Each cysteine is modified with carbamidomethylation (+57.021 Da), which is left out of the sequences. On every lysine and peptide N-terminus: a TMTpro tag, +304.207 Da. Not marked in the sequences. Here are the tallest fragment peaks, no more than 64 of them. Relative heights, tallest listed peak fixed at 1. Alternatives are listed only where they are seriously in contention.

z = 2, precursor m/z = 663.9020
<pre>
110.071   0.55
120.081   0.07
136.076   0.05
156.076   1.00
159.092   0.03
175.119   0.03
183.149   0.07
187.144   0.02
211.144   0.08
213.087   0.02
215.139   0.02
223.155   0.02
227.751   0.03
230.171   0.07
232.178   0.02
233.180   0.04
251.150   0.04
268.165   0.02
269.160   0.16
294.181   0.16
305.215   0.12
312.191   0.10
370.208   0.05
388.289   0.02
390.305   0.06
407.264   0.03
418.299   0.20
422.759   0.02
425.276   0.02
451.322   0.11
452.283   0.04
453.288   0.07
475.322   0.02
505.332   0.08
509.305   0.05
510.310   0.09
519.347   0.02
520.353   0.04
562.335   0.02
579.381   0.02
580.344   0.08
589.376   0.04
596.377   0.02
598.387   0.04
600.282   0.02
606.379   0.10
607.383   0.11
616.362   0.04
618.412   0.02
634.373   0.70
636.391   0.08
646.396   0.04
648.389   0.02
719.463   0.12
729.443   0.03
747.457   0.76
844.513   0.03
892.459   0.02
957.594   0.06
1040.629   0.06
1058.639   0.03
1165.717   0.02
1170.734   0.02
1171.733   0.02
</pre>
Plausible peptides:
1. LSEIPLTLH (99%)
Modifications: only the fixed ones; Precursor error: +1.1 ppm; Matched intensity: 78%; Bond coverage: 8 of 8; Protein: Tyrosine-protein kinase BAZ1B (BAZ1B, Q9UIG0); Neutral mass: 1325.789 Da; Stretches of unproven order: none
Assigned peaks: 110.07 -> imm(H), 156.08 -> y1, 183.15 -> int. IP-CO, 187.14 -> int. LT-CO, 211.14 -> int. IP, 215.14 -> int. LT, 251.15 -> y2-H2O, 269.16 -> y2, 294.18 -> int. PLT-H2O, 305.22 -> cleaved tag, 312.19 -> int. PLT, 370.21 -> y3, 390.31 -> a1, 418.30 -> b1, 425.28 -> int. IPLT, 505.33 -> b2, 562.34 -> y5-H2O, 580.34 -> y5, 606.38 -> a3, 616.36 -> b3-H2O, 634.37 -> b3, 719.46 -> a4, 729.44 -> b4-H2O, 747.46 -> b4, 844.51 -> b5, 957.59 -> b6, 1040.63 -> b7-H2O, 1058.64 -> b7, 1171.73 -> b8

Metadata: Biological source: Homo sapiens. Recorded for this sample: material: cells. The proteins had been digested by trypsin. Ion dissociation was performed by HCD.